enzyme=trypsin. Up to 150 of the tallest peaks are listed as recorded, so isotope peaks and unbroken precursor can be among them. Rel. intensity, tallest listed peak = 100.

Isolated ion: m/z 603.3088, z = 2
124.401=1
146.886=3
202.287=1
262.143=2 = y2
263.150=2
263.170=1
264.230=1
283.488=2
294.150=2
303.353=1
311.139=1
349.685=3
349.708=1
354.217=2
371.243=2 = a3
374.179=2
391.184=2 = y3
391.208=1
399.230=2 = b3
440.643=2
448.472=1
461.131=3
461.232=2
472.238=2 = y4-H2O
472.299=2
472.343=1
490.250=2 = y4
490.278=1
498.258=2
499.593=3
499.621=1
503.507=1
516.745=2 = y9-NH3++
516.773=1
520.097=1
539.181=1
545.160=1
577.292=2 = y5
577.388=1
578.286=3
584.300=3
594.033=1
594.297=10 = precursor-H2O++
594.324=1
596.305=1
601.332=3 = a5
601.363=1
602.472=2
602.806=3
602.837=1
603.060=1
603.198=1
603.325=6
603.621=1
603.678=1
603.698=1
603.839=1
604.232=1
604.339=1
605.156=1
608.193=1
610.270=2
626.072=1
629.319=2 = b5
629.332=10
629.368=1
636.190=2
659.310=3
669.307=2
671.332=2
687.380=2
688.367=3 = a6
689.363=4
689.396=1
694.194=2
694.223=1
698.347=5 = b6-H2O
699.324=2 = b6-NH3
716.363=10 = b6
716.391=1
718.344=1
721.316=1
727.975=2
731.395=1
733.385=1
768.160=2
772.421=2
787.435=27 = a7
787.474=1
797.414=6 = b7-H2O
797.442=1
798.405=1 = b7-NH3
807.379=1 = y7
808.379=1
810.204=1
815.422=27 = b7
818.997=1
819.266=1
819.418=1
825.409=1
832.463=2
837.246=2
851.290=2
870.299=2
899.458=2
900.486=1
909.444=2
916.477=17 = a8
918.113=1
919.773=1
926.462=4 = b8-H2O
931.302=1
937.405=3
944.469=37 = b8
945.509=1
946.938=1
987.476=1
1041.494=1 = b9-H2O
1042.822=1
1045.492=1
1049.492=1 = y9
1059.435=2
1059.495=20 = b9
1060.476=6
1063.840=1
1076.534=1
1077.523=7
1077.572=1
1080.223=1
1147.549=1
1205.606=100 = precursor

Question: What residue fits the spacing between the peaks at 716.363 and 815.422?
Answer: That is a gap of 99.059, so it matches valine (V) (residue mass 99.068).

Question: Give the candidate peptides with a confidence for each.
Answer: RIETESVEDK (prob. 99%)